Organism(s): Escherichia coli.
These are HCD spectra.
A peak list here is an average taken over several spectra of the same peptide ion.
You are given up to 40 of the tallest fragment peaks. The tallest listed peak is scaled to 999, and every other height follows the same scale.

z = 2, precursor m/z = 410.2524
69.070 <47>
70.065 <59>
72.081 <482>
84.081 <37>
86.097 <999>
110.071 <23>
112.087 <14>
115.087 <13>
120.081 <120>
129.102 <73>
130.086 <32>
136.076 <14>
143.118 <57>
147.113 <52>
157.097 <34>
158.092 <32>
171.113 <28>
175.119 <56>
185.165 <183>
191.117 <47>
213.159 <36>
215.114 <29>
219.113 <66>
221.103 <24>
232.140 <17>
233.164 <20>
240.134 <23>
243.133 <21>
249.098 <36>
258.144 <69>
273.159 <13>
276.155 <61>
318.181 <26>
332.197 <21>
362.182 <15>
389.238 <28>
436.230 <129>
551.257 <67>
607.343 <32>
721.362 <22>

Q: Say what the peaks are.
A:
m/z 147.113: y1
m/z 276.155: y2
m/z 389.238: y3
m/z 607.343: y5
m/z 213.159: b2
m/z 129.102: y1-H2O
m/z 130.086: y1-NH3
m/z 258.144: y2-H2O
m/z 185.165: a2
m/z 143.118: int(VA-CO)
m/z 171.113: int(VA)
m/z 191.117: int(AF-CO)
m/z 219.113: int(AF)
m/z 243.133: int(IE)
m/z 318.181: int(VAF)
m/z 332.197: int(AFI)
m/z 72.081: imm V
m/z 84.081: imm K-NH3
m/z 86.097: imm L/I
m/z 120.081: imm F

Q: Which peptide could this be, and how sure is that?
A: IVAFIEK (98%)

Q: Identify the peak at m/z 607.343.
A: m/z 607.343 is due to y5, that is, the last 5 residues (AFIEK), charge 1+.

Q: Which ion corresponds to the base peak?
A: The signal at m/z 86.097 is annotated imm L/I: the immonium ion of leucine or isoleucine.

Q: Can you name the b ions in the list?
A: b2.